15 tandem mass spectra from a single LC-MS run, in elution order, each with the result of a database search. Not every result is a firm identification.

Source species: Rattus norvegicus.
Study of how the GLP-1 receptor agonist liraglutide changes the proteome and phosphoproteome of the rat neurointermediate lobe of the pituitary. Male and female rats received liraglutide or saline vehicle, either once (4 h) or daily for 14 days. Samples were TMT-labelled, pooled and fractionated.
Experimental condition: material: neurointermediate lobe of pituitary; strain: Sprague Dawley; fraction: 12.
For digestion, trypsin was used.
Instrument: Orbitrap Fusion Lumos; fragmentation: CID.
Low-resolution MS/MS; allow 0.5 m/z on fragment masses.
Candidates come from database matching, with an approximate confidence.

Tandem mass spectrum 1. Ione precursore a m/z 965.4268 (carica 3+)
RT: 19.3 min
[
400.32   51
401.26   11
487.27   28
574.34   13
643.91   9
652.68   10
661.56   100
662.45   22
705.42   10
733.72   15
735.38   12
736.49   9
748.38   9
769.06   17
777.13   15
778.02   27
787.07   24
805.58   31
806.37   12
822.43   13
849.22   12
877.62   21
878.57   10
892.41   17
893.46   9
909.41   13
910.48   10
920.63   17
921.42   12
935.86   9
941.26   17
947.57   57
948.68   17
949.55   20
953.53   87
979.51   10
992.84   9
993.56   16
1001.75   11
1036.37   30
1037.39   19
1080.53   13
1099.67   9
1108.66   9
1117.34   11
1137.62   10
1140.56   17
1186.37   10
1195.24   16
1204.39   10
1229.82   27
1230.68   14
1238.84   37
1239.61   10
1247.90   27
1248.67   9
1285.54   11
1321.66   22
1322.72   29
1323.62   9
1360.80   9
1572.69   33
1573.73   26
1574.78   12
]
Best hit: [+304.2071]-GGGGN[+0.9840]SSSSGSGSGSGSPSTGSSGSSSSPGAR with an M+1 precursor (90%)
Formula: C102[13C]7H178N36[15N]2O54; Cleavages seen: 18 of 31
Fragment ions:
400.32	y4
487.27	y5
574.34	y6
661.56	y7 or y15^2+
733.72	y17^2+
735.38	b6
748.38	y8
777.13	y18^2+
778.02	b17-18^2+
787.07	b17^2+
805.58	y19^2+
822.43	b7
849.22	y20^2+
877.62	y21^2+
892.41	y10 or b8-17
909.41	b8
949.55	y23^2+
979.51	y11
1001.75	b22^2+
1117.34	b25^2+
1137.62	y13
1140.56	b11
1195.24	b27-18^2+
1204.39	b27^2+
1238.84	b28-18^2+
1247.90	b28^2+
1321.66	y15
1572.69	b17
1573.73	b17 isotope

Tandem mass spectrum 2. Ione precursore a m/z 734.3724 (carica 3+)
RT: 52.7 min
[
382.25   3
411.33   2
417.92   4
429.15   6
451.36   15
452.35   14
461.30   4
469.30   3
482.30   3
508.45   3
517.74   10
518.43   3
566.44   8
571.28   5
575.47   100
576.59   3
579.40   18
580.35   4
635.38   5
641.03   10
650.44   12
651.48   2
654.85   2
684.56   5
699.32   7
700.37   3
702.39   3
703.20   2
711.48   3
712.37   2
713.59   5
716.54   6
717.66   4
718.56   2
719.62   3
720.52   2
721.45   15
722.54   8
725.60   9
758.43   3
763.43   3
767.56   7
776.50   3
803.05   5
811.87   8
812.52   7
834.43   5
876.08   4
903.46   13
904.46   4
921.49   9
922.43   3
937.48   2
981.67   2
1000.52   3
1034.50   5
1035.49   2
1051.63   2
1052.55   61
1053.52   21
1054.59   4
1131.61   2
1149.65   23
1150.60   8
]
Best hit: [+304.2071]-NTDQASMPDN[+0.9840]TAAQK[+304.2071] (50%); or none of these (50%)
Fragment ions:
451.36	y1
517.74	b7-18^2+ or y7-18^2+
566.44	b8-18^2+ or y8-18^2+
575.47	y8^2+ or b8^2+
579.40	y2
580.35	y2 isotope
635.38	b3
641.03	y9^2+
650.44	y3
651.48	y3 isotope
684.56	y10^2+
721.45	y4
722.54	y4 isotope
763.43	b4
811.87	b13^2+
834.43	b5
903.46	b6-18
921.49	b6
922.43	b6 isotope
937.48	y6
1052.55	y7 or b7
1149.65	y8 or b8

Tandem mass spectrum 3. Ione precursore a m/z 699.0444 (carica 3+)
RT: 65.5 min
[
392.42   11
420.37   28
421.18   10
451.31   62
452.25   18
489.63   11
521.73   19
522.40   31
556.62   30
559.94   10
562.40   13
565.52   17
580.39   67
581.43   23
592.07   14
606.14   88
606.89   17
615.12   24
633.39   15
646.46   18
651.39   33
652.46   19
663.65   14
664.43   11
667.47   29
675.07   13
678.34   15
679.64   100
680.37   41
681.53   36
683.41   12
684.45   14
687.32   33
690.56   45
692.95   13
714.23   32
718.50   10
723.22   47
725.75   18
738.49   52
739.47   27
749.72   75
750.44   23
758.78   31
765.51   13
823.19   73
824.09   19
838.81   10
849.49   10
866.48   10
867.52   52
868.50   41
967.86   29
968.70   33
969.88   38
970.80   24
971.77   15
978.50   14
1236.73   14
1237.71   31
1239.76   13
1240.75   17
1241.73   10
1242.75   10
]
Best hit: [+304.2071]-N[+0.9840]IIHGSDSVESAEK[+304.2071] (95%)
Formula: C77[13C]14H149N19[15N]4O32; Precursor error: +1.1 ppm; Cleavages seen: 8 of 13
Fragment ions:
420.37	b1
421.18	b1 isotope
451.31	y1
452.25	y1 isotope
521.73	b7^2+ or y12^3+
562.40	y2-18
565.52	b8^2+
580.39	y2
581.43	y2 isotope
615.12	b9^2+
633.39	y3-18
646.46	b3
651.39	y3
679.64	b10^2+
723.22	b11^2+
738.49	y4
739.47	y4 isotope
758.78	b12^2+
765.51	b4-18
823.19	b13^2+
838.81	y13^2+
849.49	y5-18
867.52	y5

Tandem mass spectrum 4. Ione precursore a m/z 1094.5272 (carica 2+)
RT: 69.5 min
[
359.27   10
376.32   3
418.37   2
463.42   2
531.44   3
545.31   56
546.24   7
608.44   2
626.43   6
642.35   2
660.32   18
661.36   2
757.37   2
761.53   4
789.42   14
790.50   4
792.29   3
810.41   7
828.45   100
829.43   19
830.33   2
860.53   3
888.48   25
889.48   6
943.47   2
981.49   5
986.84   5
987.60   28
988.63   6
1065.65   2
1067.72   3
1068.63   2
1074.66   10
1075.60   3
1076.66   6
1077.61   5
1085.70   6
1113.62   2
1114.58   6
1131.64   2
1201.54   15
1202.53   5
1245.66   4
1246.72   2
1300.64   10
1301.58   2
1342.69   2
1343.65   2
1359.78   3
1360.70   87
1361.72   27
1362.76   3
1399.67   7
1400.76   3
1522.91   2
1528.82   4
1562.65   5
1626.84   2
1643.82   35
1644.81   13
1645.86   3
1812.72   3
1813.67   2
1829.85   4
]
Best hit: [+304.2071]-ASYYVVSGNDPAN[+0.9840]GEPSR (99%)
Formula: C88[13C]7H143N23[15N]2O34; Precursor error: -0.3 ppm; Cleavages seen: 13 of 17
Fragment ions:
359.27	y3
376.32	b1
463.42	b2
545.31	y5
546.24	y5 isotope
608.44	b3-18
626.43	b3
642.35	y6-18
660.32	y6
661.36	y6 isotope
761.53	a4
789.42	b4
790.50	b4 isotope
810.41	y8-18
828.45	y8
829.43	y8 isotope
860.53	a5
888.48	b5
889.48	b5 isotope
943.47	y9
987.60	b6
988.63	b6 isotope
1074.66	b7
1075.60	b7 isotope
1085.70	prec-18^2+
1113.62	b8-18
1131.64	b8
1201.54	y12
1202.53	y12 isotope
1245.66	b9
1246.72	b9 isotope
1300.64	y13
1301.58	y13 isotope
1342.69	b10-18
1343.65	b10-17
1360.70	b10
1361.72	b10 isotope
1399.67	y14
1400.76	y14 isotope
1528.82	b12
1562.65	y15
1626.84	b13-17
1643.82	b13
1644.81	b13 isotope
1829.85	b15

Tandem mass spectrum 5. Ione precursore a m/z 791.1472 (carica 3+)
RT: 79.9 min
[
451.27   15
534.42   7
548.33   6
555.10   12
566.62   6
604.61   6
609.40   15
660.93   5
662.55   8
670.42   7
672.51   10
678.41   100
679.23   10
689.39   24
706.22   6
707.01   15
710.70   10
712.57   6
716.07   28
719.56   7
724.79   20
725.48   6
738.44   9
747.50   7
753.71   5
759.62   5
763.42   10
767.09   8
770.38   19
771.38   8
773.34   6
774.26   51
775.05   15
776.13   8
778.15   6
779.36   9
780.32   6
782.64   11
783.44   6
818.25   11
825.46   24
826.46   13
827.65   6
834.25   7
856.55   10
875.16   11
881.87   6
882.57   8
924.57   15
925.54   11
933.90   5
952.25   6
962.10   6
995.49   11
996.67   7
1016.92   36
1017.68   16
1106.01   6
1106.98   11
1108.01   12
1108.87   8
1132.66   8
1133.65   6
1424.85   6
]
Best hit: LLLPGELAK[+304.2071]HAVSEGTK[+304.2071] (99%)
Formula: C95[13C]14H185N23[15N]4O30; Precursor error: +2.8 ppm; Cleavages seen: 9 of 16
Fragment ions:
451.27	y1
534.42	y2-18
609.40	y3
678.41	y14^3+
689.39	b10^2+
724.79	b11^2+
738.44	y4
774.26	b12^2+
825.46	y5
826.46	y5 isotope
875.16	y11^2+
924.57	y6
925.54	y6 isotope
995.49	y7
996.67	y7 isotope
1016.92	y14^2+
1132.66	y8
1133.65	y8 isotope

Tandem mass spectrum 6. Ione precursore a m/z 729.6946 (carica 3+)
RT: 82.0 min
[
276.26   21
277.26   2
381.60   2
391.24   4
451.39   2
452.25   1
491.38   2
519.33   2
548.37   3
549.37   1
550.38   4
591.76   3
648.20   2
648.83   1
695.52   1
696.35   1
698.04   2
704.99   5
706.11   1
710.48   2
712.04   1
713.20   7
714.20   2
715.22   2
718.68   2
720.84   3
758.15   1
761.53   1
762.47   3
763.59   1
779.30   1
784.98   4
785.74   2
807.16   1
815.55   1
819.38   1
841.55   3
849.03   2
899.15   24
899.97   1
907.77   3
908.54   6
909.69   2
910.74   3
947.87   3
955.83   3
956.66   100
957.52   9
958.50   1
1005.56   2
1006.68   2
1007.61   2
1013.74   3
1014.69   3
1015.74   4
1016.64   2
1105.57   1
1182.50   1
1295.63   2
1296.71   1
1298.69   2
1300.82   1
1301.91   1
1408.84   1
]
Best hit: [+304.2071]-ADRDQYELLC[+57.0215]LDN[+0.9840]TR (99%)
Formula: C85[13C]7H148N24[15N]2O33S; Precursor error: +1.0 ppm; Cleavages seen: 6 of 14
Fragment ions:
276.26	y2
391.24	y3
491.38	b2
591.76	b7^2+
784.98	b10^2+
841.55	b11^2+
899.15	b12^2+
956.66	b13^2+
1005.56	y8

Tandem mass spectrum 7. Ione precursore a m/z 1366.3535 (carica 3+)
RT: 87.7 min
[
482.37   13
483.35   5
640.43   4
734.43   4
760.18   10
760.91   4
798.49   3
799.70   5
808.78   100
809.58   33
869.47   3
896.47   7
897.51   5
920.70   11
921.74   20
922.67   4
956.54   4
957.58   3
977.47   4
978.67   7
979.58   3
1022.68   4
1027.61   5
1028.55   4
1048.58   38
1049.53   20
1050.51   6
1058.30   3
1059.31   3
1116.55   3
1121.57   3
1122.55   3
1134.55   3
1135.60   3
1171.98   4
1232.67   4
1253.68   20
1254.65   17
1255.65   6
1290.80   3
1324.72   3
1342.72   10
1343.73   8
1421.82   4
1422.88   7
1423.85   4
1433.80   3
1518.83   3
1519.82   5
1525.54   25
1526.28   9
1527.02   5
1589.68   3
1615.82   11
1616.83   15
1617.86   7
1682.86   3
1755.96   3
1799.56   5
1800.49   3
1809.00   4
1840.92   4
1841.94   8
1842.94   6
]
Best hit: [+304.2071]-AETGAGEGAPSQPPTVEVASDPQ[+0.9840]PPPAPEASASASAPPLR (45%); or [+304.2071]-AETGAGEGAPSQPPTVEVASDPQPPPAPEASASASAPPLR with an M+1 precursor (45%)
The extra dalton could be deamidation or an isotope peak.
Fragment ions for the first candidate:
482.37	y4
483.35	y4 isotope
640.43	y6
734.43	b5
760.18	y16^2+
798.49	y8
808.78	y17^2+
869.47	y9
920.70	b7
921.74	y19^2+
956.54	y10
957.58	y10 isotope
977.47	b8
1022.68	y21^2+
1027.61	y11
1028.55	y11 isotope
1048.58	b9
1049.53	b9 isotope
1058.30	y22^2+
1232.67	b11
1253.68	y13
1254.65	y13 isotope
1324.72	y14
1342.72	b12-18
1421.82	y15
1422.88	b27^2+
1518.83	y16
1525.54	y31^2+
1615.82	y17
1799.56	b36-18^2+
1841.94	y19
1842.94	y19 isotope

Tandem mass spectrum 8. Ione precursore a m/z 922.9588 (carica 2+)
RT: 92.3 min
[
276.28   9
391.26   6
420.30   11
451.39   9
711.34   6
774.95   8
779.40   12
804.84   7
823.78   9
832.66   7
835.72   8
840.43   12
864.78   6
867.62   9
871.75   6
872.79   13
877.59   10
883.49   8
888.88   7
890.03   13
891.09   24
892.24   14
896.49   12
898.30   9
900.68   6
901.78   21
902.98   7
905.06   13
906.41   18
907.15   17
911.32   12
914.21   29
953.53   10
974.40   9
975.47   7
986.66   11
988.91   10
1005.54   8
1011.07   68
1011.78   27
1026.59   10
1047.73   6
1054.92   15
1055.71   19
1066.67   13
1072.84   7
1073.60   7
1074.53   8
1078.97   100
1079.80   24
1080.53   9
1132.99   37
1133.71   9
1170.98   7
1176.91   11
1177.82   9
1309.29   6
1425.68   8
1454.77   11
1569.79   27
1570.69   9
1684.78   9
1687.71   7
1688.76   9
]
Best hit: [+304.2071]-DQYELLC[+57.0215]LDN[+0.9840]TR (99%)
Formula: C72[13C]7H126N18[15N]2O28S; Precursor error: +4.5 ppm; Cleavages seen: 7 of 11
Fragment ions:
276.28	y2
391.26	y3
420.30	b1
711.34	b3
779.40	y6
840.43	b4
914.21	prec-18^2+
953.53	b5
1005.54	y8
1066.67	b6
1425.68	y11
1454.77	b9
1569.79	b10
1570.69	b10 isotope

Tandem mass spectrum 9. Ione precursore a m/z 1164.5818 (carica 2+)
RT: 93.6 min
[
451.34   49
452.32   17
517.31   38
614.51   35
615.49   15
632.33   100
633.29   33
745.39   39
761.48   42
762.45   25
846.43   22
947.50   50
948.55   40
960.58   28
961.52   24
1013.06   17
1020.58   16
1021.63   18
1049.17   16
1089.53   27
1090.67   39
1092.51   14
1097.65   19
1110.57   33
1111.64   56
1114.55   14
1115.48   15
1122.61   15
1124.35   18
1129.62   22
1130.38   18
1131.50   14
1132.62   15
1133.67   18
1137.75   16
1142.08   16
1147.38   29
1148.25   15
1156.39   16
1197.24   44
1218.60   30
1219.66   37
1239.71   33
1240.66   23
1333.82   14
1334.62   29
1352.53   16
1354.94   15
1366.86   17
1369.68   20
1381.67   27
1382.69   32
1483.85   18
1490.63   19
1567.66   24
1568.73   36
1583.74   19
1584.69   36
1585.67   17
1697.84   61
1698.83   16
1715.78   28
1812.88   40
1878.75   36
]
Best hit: [+304.2071]-PDDITNEEYGEFYK[+304.2071] (99%)
Formula: C93[13C]14H156N18[15N]4O35; Precursor error: +1.5 ppm; Cleavages seen: 11 of 13
Fragment ions:
451.34	y1
452.32	y1 isotope
517.31	b2
614.51	y2
615.49	y2 isotope
632.33	b3
633.29	b3 isotope
745.39	b4
761.48	y3
762.45	y3 isotope
846.43	b5
947.50	y5
960.58	b6
1089.53	b7
1092.51	y6-18
1110.57	y6
1218.60	b8
1239.71	y7
1240.66	y7 isotope
1381.67	b9
1567.66	b11
1583.74	y10

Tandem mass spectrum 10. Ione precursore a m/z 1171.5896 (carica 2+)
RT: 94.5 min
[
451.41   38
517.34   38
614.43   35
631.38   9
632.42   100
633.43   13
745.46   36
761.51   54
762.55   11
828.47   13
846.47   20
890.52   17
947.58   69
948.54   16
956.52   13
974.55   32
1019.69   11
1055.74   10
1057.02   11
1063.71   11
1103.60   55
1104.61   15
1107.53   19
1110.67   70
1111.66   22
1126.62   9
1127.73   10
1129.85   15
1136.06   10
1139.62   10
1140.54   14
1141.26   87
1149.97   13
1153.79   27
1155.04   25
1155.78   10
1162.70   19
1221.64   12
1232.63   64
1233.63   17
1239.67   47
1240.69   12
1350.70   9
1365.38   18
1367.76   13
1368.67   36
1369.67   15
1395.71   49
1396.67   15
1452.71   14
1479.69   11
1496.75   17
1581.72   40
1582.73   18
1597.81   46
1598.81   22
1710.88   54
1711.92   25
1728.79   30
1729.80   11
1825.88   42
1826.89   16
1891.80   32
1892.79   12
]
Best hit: [+304.2071]-PDDITQEEYGEFYK[+304.2071] (99%)
Formula: C94[13C]14H158N18[15N]4O35; Precursor error: +1.5 ppm; Cleavages seen: 12 of 13
Fragment ions:
451.41	y1
517.34	b2
614.43	y2
632.42	b3
633.43	b3 isotope
745.46	b4
761.51	y3
762.55	y3 isotope
828.47	b5-18
846.47	b5
890.52	y4
947.58	y5
948.54	y5 isotope
956.52	b6-18
974.55	b6
1103.60	b7
1104.61	b7 isotope
1110.67	y6
1111.66	y6 isotope
1162.70	prec-18^2+
1221.64	y7-18
1232.63	b8
1233.63	b8 isotope
1239.67	y7
1240.69	y7 isotope
1350.70	y8-18
1368.67	y8
1369.67	y8 isotope
1395.71	b9
1396.67	b9 isotope
1452.71	b10
1479.69	y9-17
1496.75	y9
1581.72	b11
1582.73	b11 isotope
1597.81	y10
1598.81	y10 isotope
1710.88	y11
1711.92	y11 isotope
1728.79	b12
1729.80	b12 isotope
1825.88	y12
1826.89	y12 isotope
1891.80	b13
1892.79	b13 isotope

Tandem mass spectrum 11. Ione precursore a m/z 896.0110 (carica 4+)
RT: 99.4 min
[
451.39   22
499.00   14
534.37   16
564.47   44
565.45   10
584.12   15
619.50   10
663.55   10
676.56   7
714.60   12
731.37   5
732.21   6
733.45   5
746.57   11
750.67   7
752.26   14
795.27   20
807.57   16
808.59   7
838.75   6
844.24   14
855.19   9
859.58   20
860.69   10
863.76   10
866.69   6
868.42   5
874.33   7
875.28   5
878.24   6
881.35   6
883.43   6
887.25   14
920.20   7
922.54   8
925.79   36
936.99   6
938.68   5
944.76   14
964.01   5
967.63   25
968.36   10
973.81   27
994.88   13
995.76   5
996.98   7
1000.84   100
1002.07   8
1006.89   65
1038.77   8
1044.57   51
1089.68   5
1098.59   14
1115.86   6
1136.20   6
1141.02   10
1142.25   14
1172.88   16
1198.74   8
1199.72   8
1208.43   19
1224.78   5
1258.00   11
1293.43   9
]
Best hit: [+304.2071]-GTIGLIHAVANNQDK[+304.2071]LEFEDGSVLK[+304.2071] (99%)
Formula: C141[13C]21H265N35[15N]6O48; Precursor error: +1.9 ppm; Cleavages seen: 19 of 24
Fragment ions:
451.39	y1
499.00	b7^2+
534.37	b8^2+
564.47	y2
565.45	y2 isotope
584.12	b9^2+
619.50	b10^2+
663.55	y3
676.56	b11^2+
714.60	b15^3+
746.57	b5
750.67	y4
752.26	b16^3+
795.27	b17^3+
807.57	y5
808.59	y5 isotope
844.24	b18^3+
855.19	b14^2+
859.58	b6
860.69	b6 isotope
887.25	b19^3+
922.54	y6
925.79	b20^3+
944.76	b21^3+
973.81	b22^3+
994.88	y12^2+
1006.89	b23^3+
1044.57	b24^3+
1115.86	y14^2+
1172.88	y15^2+
1198.74	y8
1208.43	y16^2+
1258.00	y17^2+
1293.43	y18^2+

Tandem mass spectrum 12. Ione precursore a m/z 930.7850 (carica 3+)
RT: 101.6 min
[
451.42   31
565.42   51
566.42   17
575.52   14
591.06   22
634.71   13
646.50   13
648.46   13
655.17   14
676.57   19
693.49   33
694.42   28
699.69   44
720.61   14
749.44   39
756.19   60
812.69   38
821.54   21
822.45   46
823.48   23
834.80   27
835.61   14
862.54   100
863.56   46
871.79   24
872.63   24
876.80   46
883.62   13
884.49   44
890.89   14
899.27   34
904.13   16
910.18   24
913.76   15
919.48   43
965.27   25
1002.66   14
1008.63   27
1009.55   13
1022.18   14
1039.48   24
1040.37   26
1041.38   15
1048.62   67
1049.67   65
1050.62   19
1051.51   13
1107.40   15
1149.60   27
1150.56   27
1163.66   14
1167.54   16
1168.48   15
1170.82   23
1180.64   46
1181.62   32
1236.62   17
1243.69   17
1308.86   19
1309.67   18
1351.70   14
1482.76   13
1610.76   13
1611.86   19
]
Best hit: [+304.2071]-DN[+0.9840]LTLWTSDMQGDGEEQNK[+304.2071] (95%)
Formula: C105[13C]14H186N26[15N]4O44S; Precursor error: +0.7 ppm; Cleavages seen: 15 of 18
Fragment ions:
451.42	y1
565.42	y2
566.42	y2 isotope
575.52	b7^2+
591.06	y8^2+
648.46	b3
655.17	y9^2+
676.57	b9^2+
693.49	y3
720.61	y10^2+
749.44	b4
821.54	y12^2+
822.45	y4
823.48	y4 isotope
834.80	b12^2+
862.54	b5
863.56	b5 isotope
965.27	y14^2+
1008.63	y6
1009.55	y6 isotope
1048.62	b6
1149.60	b7
1170.82	b18^2+
1180.64	y8
1181.62	y8 isotope
1236.62	b8
1351.70	b9
1482.76	b10
1610.76	b11

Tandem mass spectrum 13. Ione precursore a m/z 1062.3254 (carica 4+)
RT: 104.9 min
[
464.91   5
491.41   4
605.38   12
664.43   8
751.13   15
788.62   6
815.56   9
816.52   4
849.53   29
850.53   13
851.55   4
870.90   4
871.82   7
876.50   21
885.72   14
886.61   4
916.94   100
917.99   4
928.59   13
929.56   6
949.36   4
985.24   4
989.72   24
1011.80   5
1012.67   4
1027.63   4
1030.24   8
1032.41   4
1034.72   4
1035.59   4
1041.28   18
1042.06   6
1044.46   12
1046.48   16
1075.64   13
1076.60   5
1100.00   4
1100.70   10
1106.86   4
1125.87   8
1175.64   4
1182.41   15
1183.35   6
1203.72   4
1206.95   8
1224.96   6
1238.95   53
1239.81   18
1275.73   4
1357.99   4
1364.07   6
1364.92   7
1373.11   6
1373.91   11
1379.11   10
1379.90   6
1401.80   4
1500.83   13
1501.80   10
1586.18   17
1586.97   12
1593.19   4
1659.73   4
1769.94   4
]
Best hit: [+304.2071]-ADNPLLM[+15.9949]PSTEPLVHSVQLLPTAPQTLPDGQPAHLAR with an M+1 precursor (95%)
Formula: C182[13C]7H307N49[15N]2O57S; Cleavages seen: 14 of 36
Fragment ions:
491.41	b2
605.38	b3
664.43	y6
751.13	y14^2+
815.56	b5
816.52	b5 isotope
849.53	y8
850.53	y8 isotope
885.72	y17^2+
928.59	b6
929.56	b6 isotope
989.72	y19-18^2+
1075.64	b7
1076.60	b7 isotope
1125.87	b18^2+
1182.41	b19^2+
1238.95	b20^2+
1275.73	y12
1379.11	y26^2+
1500.83	y14
1501.80	y14 isotope
1586.18	y30^2+
1593.19	b27^2+
1769.94	y17

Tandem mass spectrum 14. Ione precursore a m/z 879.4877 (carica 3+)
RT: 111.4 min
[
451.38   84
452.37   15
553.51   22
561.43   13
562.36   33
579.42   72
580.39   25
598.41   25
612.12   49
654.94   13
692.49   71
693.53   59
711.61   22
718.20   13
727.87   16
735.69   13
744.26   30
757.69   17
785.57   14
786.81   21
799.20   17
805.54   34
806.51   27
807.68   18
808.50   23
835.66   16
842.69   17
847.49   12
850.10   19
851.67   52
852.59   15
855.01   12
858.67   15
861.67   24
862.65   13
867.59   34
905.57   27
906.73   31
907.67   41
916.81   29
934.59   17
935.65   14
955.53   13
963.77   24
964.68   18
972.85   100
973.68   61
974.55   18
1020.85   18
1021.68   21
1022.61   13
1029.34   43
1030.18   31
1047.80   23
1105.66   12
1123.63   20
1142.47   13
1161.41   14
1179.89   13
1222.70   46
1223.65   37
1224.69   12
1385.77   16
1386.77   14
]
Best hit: [+304.2071]-ETTGIVSMVYTQSEILQK[+304.2071] with an M+1 precursor (85%); or none of these (15%)
Formula: C104[13C]14H197N23[15N]4O37S; Cleavages seen: 11 of 17
Fragment ions:
451.38	y1
452.37	y1 isotope
561.43	y2-18
562.36	y2-17 or b8^2+
579.42	y2
580.39	y2 isotope
612.12	b9^2+
692.49	y3
744.26	b11^2+
805.54	y4
842.69	b13-18^2+
851.67	b13^2+
905.57	b6
934.59	y5
972.85	b15^2+
1021.68	y6
1022.61	y6 isotope
1029.34	b16^2+
1105.66	b8-18
1123.63	b8
1222.70	b9
1223.65	b9 isotope
1385.77	b10
1386.77	b10 isotope

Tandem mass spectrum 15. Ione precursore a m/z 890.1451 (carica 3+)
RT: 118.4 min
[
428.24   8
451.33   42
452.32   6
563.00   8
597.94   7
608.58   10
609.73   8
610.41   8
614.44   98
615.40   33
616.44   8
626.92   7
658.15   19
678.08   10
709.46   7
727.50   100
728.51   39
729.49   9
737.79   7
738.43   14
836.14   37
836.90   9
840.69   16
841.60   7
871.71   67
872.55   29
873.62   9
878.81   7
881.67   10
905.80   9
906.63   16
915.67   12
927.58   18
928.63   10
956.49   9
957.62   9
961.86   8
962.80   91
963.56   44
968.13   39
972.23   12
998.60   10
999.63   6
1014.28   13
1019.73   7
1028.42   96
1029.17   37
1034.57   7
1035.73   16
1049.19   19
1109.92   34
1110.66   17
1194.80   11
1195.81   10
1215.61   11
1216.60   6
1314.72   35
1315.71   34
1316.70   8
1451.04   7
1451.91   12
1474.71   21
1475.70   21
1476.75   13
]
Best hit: [+304.2071]-MFGSGTAC[+57.0215]VVC[+57.0215]PVASILYK[+304.2071] (99%)
Formula: C107[13C]14H196N24[15N]4O32S3; Precursor error: +1.9 ppm; Cleavages seen: 9 of 18
Fragment ions:
451.33	y1
452.32	y1 isotope
597.94	y8^2+
608.58	b9^2+
614.44	y2
615.40	y2 isotope
658.15	b10^2+
678.08	y9^2+
737.79	b11^2+
836.14	b13^2+
840.69	y4
841.60	y4 isotope
871.71	b14^2+
927.58	y5
928.63	y5 isotope
956.49	b7
962.80	b16-18^2+ or y15-18^2+
998.60	y6
999.63	y6 isotope
1028.42	b17^2+
1034.57	y17-18^2+
1109.92	b18^2+
1194.80	y8
1195.81	y8 isotope
1215.61	b9
1216.60	b9 isotope
1314.72	b10
1315.71	b10 isotope
1474.71	b11
1475.70	b11 isotope